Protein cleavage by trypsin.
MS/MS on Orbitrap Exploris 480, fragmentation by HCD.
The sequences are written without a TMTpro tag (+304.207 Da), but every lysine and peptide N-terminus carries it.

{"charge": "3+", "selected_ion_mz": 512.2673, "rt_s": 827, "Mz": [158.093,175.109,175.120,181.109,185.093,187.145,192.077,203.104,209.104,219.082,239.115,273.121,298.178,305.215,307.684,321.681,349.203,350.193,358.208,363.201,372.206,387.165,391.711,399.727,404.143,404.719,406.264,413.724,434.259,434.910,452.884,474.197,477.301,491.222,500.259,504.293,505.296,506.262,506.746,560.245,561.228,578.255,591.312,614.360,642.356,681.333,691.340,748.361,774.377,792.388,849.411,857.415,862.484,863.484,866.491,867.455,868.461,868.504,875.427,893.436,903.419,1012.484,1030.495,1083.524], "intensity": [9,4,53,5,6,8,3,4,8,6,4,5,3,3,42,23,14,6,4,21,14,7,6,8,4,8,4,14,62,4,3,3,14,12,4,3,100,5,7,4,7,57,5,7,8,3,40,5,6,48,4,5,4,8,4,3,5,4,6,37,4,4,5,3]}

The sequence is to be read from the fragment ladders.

The precursor appears at m/z 512.2673 with charge 3+; its neutral mass is 1533.780 Da.

y-ion ladder, read starting at the C-terminus, from H2O plus a proton (19.018):
y1 175.120: +156.102 = R
y ion 491.222: +316.102 = a gap that this step does not resolve
y ion 578.255: +87.033 = S
y ion 691.340: +113.085 = L/I
y ion 792.388: +101.048 = T
y ion 893.436: +101.048 = T
y ion 1030.495: +137.059 = H
MH+ exceeds the last y ion by 504.29, corresponding to a mass that would fit A + E, after taking off the terminal +304.21

The b series goes from the N-terminus, and its starting value is a proton (1.007):
b1 434.259: +433.252 = E with the terminal +304.21
b2 505.296: +71.037 = A
b3 642.356: +137.060 = H

Sequence with mass gaps: EAHTTLS<gap 316.102>R. Any L could be I.

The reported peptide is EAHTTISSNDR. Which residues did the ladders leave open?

SND weighs 316.102, for the gap of 316.102.
Whole peptide: calculated 1533.771 Da, measured 1533.780.

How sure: near certain, 99%
Explained peaks: 175.120 = y1, 491.222 = y4, 578.255 = y5, 691.340 = y6, 792.388 = y7, 893.436 = y8, 1030.495 = y9, 434.259 = b1, 505.296 = b2, 642.356 = b3, 321.681 = b3^2+, 372.206 = b4^2+, 158.093 = y1-NH3, 273.121 = y2-NH3, 387.165 = y3-NH3, 474.197 = y4-NH3, 560.245 = y5-H2O, 561.228 = y5-NH3, 774.377 = y7-H2O, 875.427 = y8-H2O, 1012.484 = y9-H2O, 506.746 = y9-H2O^2+, 1083.524 = y10-H2O, 363.201 = b4-H2O^2+, 413.724 = b5-H2O^2+, 406.264 = a1, 477.301 = a2, 614.360 = a3, 506.262 = prec-H2O^3+, 175.109 = internal TT-CO, 181.109 = internal AH-CO, 185.093 = internal TT-H2O, 203.104 = internal TT, 209.104 = internal AH, 239.115 = internal HT, 404.143 = internal SSND, 305.215 = cleaved tag